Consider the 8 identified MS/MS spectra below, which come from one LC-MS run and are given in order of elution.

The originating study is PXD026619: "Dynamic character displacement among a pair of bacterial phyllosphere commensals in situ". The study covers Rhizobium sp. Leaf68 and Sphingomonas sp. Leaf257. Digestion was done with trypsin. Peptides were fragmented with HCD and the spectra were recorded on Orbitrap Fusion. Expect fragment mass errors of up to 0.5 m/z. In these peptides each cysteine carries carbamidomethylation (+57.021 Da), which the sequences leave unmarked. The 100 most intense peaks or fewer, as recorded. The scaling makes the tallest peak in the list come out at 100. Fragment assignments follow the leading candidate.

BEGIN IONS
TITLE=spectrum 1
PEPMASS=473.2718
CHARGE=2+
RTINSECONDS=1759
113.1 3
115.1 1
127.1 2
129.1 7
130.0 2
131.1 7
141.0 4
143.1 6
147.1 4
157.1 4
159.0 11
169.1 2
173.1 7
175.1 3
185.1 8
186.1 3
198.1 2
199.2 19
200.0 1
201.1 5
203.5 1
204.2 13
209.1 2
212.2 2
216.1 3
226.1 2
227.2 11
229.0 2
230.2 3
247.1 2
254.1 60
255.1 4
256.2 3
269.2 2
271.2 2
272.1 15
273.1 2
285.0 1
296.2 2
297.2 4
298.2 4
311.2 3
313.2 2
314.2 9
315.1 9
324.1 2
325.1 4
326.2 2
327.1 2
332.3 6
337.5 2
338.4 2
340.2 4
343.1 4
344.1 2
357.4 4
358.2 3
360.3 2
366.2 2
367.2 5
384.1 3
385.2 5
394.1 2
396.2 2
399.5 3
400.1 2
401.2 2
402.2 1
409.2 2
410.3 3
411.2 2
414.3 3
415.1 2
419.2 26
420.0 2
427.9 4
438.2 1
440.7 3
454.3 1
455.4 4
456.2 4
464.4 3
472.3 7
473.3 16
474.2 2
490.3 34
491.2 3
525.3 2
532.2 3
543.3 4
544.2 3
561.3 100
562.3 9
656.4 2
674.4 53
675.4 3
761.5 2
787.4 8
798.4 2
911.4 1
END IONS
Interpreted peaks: [(561.3, "y6"), (254.1, "b3-18"), (674.4, "y7"), (490.3, "y5"), (419.2, "y4"), (272.1, "b3"), (204.2, "y2"), (159.0, "b2"), (314.2, "y3-18"), (562.3, "y6+i"), (787.4, "y8"), (129.1, "y1-18"), (131.1, "a2"), (332.3, "y3"), (367.2, "b4-18"), (385.2, "b4"), (543.3, "y6-18"), (141.0, "b2-18"), (147.1, "y1"), (675.4, "y7+i"), (491.2, "y5+i"), (656.4, "y7-18")]
Hits:
- ASLLAASQGK - near certain, 99%

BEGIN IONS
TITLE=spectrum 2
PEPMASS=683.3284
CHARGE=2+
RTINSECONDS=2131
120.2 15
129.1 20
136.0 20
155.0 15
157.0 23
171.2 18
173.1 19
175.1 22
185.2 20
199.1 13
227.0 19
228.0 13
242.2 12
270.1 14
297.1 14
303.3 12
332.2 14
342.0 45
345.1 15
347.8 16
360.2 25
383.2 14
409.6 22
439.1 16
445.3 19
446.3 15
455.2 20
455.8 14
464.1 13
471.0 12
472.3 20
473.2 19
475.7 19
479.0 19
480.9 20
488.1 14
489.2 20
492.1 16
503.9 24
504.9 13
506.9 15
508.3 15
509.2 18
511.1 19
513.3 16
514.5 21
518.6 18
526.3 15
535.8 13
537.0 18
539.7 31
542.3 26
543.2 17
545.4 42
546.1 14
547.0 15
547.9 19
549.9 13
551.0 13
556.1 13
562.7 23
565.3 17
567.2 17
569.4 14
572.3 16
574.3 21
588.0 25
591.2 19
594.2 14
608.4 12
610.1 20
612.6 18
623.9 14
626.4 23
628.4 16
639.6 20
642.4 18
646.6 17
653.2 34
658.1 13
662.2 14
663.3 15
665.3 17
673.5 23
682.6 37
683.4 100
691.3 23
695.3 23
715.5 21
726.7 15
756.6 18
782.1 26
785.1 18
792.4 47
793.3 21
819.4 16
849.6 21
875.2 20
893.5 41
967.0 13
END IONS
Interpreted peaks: [(792.4, "y7"), (893.5, "y8"), (360.2, "b3"), (503.9, "y9^2"), (691.3, "y6"), (175.1, "y1"), (574.3, "b5"), (793.3, "y7+i"), (489.2, "y4"), (455.2, "b4-18"), (303.3, "y2")]
Hits:
- [Acetyl]-TDTLTTTTGEQR - near certain, 99%

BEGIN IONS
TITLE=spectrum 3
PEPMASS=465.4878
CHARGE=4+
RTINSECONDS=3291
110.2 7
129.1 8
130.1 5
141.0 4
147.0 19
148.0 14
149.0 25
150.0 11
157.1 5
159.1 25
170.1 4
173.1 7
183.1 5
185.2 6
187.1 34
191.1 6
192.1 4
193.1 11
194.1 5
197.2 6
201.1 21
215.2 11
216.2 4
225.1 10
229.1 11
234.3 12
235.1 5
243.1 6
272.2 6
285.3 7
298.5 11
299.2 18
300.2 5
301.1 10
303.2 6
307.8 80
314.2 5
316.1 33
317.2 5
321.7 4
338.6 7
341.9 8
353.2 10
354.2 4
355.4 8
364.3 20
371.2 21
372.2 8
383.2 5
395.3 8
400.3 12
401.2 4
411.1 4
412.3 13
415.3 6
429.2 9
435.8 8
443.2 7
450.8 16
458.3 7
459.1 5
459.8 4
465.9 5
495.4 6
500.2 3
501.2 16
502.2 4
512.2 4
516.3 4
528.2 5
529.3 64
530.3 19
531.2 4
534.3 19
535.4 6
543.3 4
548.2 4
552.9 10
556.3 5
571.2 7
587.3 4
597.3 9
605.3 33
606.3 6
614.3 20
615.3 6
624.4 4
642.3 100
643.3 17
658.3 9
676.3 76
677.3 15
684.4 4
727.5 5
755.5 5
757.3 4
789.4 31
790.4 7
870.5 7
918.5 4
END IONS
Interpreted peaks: [(642.3, "b6"), (676.3, "y6"), (529.3, "b5"), (605.3, "y5"), (789.4, "y7"), (371.2, "y3"), (201.1, "b4^2"), (614.3, "a6"), (534.3, "y4"), (530.3, "b5+i"), (147.0, "y1"), (643.3, "b6+i"), (450.8, "y8-18^2"), (501.2, "a5"), (677.3, "y6+i"), (400.3, "b4"), (552.9, "y10^2"), (353.2, "y3-18"), (658.3, "y6-18"), (435.8, "b8^2"), (395.3, "y7^2"), (870.5, "b8"), (790.4, "y7+i"), (535.4, "y4+i"), (495.4, "y9^2"), (606.3, "y5+i"), (755.5, "b7"), (383.2, "b4-17"), (401.2, "b4+i"), (587.3, "y5-18"), (918.5, "y8"), (459.8, "y8^2"), (512.2, "b5-17"), (624.4, "b6-18")]
Hits:
- AGRDELLDAEIAAYHSK - near certain, 99%

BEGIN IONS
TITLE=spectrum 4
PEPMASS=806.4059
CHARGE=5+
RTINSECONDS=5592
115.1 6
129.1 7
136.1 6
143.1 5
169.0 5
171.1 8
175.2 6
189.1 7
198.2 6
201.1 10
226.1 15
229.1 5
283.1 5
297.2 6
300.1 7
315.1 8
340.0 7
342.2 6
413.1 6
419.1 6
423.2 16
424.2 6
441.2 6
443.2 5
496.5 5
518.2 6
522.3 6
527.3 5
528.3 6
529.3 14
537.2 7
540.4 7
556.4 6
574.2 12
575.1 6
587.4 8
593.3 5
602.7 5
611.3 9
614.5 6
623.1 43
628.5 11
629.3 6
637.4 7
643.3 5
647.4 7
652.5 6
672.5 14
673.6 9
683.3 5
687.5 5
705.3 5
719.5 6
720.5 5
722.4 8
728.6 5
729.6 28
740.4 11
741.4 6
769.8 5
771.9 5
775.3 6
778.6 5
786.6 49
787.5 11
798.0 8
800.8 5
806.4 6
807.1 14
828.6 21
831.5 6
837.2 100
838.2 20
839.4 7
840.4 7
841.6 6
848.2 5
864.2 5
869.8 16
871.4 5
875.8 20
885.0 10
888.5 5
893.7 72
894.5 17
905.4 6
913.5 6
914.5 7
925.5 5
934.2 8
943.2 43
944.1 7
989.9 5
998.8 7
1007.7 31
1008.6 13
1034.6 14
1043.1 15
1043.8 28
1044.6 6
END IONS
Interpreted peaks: [(837.2, "y15^2"), (893.7, "y16^2"), (786.6, "y14^2"), (623.1, "y11^2"), (943.2, "y27^3 or y17^2"), (1007.7, "y18^2 or b20^2"), (729.6, "y13^2"), (875.8, "y25^3"), (1043.1, "y19^2"), (672.5, "y12^2"), (189.1, "b2"), (831.5, "b8"), (518.2, "b5"), (419.1, "b4"), (175.2, "y1")]
Hits:
- TSDDVEALKNEAMPQGGTVAEVLTNNVATIGENQSLRR - near certain, 99%

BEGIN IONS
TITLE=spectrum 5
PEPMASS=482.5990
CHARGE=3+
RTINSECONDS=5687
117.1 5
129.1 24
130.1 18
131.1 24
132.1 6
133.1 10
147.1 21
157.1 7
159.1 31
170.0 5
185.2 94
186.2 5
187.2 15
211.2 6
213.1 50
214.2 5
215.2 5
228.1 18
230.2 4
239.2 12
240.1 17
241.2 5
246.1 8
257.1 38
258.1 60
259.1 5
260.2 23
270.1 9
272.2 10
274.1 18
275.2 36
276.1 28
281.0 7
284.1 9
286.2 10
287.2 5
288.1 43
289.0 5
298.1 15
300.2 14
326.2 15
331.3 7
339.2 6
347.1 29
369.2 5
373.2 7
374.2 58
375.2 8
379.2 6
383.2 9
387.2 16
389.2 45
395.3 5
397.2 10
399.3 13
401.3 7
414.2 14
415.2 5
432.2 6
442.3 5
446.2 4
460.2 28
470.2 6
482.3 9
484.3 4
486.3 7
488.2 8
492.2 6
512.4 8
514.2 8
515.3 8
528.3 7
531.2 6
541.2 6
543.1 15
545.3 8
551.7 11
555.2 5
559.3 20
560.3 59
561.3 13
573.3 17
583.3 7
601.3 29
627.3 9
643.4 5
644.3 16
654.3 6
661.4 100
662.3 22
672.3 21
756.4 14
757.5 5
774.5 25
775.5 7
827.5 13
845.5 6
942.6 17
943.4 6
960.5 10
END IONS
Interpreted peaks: [(661.4, "y5"), (185.2, "a2"), (258.1, "y2-17"), (560.3, "y4"), (374.2, "y3"), (213.1, "b2"), (257.1, "y2-18"), (275.2, "y2"), (159.1, "imm W"), (601.3, "b5"), (774.5, "y6"), (129.1, "y1-18"), (662.3, "y5+i"), (672.3, "b6"), (147.1, "y1"), (573.3, "a5"), (326.2, "b3"), (561.3, "y4+i"), (827.5, "y7-18"), (960.5, "y8"), (375.2, "y3+i"), (775.5, "y6+i"), (486.3, "b4"), (583.3, "b5-18"), (654.3, "b6-18"), (845.5, "y7"), (643.4, "y5-18")]
Hits:
- LVLCDALTWVQK - near certain, 99%

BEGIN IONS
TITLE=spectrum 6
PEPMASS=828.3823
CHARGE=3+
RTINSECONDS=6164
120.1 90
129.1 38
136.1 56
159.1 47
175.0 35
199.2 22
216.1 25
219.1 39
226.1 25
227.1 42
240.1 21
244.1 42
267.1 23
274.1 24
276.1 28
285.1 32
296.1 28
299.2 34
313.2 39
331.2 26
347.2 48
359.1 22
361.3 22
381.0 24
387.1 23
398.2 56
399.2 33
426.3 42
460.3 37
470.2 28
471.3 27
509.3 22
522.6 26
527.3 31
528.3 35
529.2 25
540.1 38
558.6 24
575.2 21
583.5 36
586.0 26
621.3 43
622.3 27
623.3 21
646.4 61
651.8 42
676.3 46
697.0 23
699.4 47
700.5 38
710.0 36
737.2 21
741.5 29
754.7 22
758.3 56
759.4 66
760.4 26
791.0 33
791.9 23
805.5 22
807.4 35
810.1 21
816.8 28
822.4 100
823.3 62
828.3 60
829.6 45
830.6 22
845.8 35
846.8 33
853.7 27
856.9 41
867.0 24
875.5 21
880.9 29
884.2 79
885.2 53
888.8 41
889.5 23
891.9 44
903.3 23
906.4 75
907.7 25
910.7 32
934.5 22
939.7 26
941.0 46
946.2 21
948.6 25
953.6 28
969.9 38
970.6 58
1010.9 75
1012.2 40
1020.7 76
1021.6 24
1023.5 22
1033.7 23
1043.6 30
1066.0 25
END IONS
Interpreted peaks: [(822.4, "parent-18^3"), (120.1, "imm F"), (884.2, "y14^2"), (1020.7, "y17^2"), (906.4, "y7"), (759.4, "y6"), (646.4, "y5"), (136.1, "imm Y"), (347.2, "y3"), (159.1, "imm W"), (244.1, "b2"), (651.8, "y11^2"), (969.9, "y16^2"), (460.3, "y4"), (175.0, "y1"), (791.0, "y13^2"), (1043.6, "y8"), (760.4, "y6+i"), (331.2, "b3"), (216.1, "a2"), (226.1, "b2-18"), (903.3, "b8")]
Hits:
- QDSLTGDWYDTSAHFLWIGDR - near certain, 99%

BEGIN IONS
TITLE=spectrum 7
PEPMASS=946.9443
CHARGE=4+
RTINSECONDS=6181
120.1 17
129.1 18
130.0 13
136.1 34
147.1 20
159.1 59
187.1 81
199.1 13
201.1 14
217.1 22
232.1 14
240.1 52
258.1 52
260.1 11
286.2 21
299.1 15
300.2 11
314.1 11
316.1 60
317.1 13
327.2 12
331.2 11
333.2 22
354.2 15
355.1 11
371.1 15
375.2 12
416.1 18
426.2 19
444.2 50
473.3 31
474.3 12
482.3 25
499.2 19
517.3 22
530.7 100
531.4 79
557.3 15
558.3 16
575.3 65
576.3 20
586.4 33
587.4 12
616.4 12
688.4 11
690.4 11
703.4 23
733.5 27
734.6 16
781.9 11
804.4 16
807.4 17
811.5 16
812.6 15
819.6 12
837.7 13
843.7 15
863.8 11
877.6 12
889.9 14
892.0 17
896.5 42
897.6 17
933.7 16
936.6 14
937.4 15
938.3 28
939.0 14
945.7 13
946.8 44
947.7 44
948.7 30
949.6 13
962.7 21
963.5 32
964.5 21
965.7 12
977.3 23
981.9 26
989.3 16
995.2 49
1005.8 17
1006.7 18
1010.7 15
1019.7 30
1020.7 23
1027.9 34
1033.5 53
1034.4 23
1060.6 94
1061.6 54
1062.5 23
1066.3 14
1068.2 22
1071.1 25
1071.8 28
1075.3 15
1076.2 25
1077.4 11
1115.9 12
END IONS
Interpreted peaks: [(1060.6, "y10"), (187.1, "b2"), (575.3, "b5"), (316.1, "b3"), (159.1, "a2"), (1061.6, "y10+i"), (1033.5, "y27^3"), (444.2, "b4"), (995.2, "y26^3"), (136.1, "imm Y"), (963.5, "y9"), (703.4, "y7"), (517.3, "y5"), (964.5, "y9+i"), (576.3, "b5+i"), (426.2, "b4-18"), (120.1, "imm F"), (933.7, "y16^2"), (557.3, "b5-18"), (232.1, "y2"), (616.4, "y6"), (331.2, "y3"), (688.4, "b6")]
Hits:
- DAEQMIDGLNGLSYQHFMLHYNFPPYSVGEVGR - near certain, 99%

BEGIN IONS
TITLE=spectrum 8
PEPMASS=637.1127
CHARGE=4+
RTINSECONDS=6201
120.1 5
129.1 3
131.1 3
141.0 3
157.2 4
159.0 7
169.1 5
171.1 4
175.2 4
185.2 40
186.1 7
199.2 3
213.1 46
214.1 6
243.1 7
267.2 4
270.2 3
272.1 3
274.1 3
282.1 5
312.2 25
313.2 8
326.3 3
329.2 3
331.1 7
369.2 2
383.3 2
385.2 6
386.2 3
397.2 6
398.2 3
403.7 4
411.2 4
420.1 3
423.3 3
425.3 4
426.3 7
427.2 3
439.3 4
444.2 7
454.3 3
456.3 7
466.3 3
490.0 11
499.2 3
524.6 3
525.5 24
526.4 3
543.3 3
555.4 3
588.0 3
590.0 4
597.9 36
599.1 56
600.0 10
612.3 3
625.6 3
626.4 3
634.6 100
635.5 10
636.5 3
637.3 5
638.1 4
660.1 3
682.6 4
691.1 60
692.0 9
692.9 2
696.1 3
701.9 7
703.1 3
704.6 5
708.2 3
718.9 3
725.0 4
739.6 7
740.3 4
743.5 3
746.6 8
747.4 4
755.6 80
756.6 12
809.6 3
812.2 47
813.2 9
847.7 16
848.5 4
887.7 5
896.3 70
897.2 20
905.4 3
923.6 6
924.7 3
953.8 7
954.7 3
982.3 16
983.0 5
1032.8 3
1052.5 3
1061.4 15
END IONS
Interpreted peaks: [(634.6, "y12^2"), (755.6, "y14^2"), (896.3, "y17^2"), (691.1, "y13^2"), (599.1, "y11^2"), (812.2, "y15^2"), (213.1, "b2"), (185.2, "a2"), (597.9, "y17^3"), (312.2, "b3"), (525.5, "y10^2"), (847.7, "y16^2"), (982.3, "y19^2"), (1061.4, "y21^2"), (490.0, "y9^2"), (746.6, "y14-18^2"), (923.6, "b10"), (120.1, "imm F"), (175.2, "y1"), (425.3, "b4"), (924.7, "b10+i"), (466.3, "y4"), (329.2, "y3")]
Hits:
- LVVLGTGDPALEIAFATAALRHPGR - near certain, 99%